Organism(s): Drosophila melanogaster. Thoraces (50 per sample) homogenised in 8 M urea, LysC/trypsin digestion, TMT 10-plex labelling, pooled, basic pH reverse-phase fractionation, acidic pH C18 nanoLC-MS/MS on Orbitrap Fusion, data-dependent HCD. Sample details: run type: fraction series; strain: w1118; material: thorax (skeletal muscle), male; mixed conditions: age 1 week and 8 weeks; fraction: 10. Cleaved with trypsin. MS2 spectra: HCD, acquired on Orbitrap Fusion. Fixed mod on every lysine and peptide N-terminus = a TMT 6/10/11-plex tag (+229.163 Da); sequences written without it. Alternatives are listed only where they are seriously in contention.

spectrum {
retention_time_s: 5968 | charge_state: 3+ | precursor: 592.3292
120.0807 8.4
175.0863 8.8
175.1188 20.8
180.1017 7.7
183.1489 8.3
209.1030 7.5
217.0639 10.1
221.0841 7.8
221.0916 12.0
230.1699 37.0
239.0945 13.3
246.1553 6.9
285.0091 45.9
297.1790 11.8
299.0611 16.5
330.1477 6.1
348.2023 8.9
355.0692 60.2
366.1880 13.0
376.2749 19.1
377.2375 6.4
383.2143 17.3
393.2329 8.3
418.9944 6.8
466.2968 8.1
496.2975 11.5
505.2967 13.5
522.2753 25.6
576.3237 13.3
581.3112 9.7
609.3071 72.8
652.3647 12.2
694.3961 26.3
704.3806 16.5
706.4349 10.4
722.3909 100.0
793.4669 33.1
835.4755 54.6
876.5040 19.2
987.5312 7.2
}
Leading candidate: YESILM(+15.99)SLPLHAR [99%]
Modifications: oxidation on M6
Error: +0.4 ppm
Explained intensity: 65%
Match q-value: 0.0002
Precursor neutral mass: 1773.966 Da
Order taken from the database: none
Annotation: 175.1188 is y_1, 209.1030 is internal-HA, 230.1699 is whole tag, 246.1553 is y_2, 297.1790 is y_5++, 348.2023 is internal-PLH, 366.1880 is y_3-NH3, 383.2143 is y_3, 393.2329 is b_1, 496.2975 is y_4, 522.2753 is b_2, 576.3237 is y_5-NH3, 581.3112 is a_3, 609.3071 is b_3, 694.3961 is a_4, 704.3806 is b_4-H2O, 706.4349 is y_6, 722.3909 is b_4, 793.4669 is y_7, 835.4755 is b_5, 876.5040 is y_8-CH4SO